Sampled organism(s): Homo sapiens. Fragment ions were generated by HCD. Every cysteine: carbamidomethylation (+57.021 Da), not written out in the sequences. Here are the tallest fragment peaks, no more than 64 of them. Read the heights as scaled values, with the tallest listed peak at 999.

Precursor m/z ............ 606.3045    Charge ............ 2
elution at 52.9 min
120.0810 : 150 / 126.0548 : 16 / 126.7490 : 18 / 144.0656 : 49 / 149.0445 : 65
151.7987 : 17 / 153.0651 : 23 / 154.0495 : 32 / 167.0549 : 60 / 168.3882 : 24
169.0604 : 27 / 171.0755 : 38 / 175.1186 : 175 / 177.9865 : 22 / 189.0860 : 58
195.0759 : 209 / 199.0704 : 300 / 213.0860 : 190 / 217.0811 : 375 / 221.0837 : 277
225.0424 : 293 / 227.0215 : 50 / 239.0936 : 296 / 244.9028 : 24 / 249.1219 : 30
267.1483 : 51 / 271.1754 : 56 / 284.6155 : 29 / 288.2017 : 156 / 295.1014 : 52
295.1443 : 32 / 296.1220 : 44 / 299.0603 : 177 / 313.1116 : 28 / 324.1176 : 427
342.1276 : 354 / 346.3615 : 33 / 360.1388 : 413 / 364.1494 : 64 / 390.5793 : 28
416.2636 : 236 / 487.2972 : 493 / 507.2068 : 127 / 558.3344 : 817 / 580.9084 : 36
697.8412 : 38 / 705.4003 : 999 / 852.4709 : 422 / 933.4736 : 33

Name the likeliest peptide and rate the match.
[Acetyl]-TSEFFAAQLR, probability 0.99

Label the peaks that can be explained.
y6 705.4003, y5 558.3344, y4 487.2972, y7 852.4709, b3 360.1388, internal SE 217.0811, b3-H2O 342.1276, internal SE-H2O 199.0704, y3 416.2636, b2-H2O 213.0860, y1 175.1186, y2 288.2017, imm(F) 120.0810, b4 507.2068, internal SEF 364.1494, internal SE-CO 189.0860, y2-NH3 271.1754, internal FF-CO 267.1483, b1 144.0656, internal FF 295.1443

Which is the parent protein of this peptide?
Glutathione hydrolase 1 proenzyme (GGT1, P19440), residues 346 to 355 (shared; other genes: 4).

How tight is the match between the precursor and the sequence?
That is an error of -3.1 ppm, since the calculated m/z is 606.3064.

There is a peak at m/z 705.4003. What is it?
Peak m/z 705.4003 -> y6: the last 6 residues (FAAQLR), charge 1+.

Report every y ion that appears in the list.
y1, y2, y3, y4, y5, y6 and y7.